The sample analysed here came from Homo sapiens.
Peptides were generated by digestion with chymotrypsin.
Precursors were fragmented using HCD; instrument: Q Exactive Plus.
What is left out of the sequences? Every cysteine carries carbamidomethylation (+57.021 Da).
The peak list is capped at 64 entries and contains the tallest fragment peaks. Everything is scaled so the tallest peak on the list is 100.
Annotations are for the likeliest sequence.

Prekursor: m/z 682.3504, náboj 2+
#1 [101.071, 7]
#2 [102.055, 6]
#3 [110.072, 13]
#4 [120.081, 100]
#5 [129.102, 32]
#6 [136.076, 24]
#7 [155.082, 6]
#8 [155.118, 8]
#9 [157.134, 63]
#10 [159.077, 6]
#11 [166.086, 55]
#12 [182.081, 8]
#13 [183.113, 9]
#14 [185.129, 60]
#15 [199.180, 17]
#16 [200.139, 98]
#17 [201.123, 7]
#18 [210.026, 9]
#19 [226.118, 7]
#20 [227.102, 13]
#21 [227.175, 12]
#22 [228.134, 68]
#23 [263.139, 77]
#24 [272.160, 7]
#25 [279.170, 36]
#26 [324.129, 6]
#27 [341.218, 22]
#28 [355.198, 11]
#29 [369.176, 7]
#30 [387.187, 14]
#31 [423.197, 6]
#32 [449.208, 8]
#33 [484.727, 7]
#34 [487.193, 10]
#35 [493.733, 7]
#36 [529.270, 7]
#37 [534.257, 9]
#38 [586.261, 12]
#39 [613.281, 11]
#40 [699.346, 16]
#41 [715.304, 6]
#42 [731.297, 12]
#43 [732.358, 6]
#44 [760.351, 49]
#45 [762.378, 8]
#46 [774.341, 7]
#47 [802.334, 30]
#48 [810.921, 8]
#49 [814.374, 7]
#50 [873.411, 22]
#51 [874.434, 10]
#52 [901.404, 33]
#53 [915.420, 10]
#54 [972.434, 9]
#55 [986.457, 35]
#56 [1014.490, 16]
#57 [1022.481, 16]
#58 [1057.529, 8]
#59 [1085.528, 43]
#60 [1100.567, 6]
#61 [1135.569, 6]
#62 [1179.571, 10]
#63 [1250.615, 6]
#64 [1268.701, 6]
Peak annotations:
  166.086 y1
  279.170 y2
  1179.571 y10
  1250.615 y11
  185.129 b2
  272.160 b3
  387.187 b4
  915.420 b8
  986.457 b9
  493.733 b9²⁺
  1085.528 b10
  369.176 b4-H2O
  760.351 b7-H2O
  449.208 b8-H2O²⁺
  484.727 b9-H2O²⁺
  534.257 b10-H2O²⁺
  157.134 a2
  1057.529 a10
  159.077 AS internal
  324.129 DHA internal
  423.197 DHAV internal
  487.193 YDHA internal
  110.072 immonium H
  120.081 immonium F
  136.076 immonium Y
Proposed peptides:
#1 LASDIYDHAVLF, probability 99%
PTMs: none; Explained intensity: 47%; Bond coverage: 8 of 11; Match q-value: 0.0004; Neutral mass: 1362.686 Da